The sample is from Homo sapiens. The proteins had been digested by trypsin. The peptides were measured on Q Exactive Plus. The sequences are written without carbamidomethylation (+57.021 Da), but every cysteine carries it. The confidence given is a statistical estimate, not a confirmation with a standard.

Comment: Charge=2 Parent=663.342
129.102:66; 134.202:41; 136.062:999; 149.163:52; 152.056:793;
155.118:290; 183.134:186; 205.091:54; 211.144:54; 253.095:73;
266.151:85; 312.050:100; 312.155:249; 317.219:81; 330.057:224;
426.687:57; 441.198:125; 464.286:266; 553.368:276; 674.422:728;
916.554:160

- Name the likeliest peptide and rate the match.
  S(ph)IEEIPIFGLK
Probability correct: 99%

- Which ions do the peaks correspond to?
  y6 at 674.422, y4 at 464.286, b3-98 at 312.155, y8 at 916.554, b4-98 at 441.198, y3 at 317.219, a2 at 253.095, y1-18 at 129.102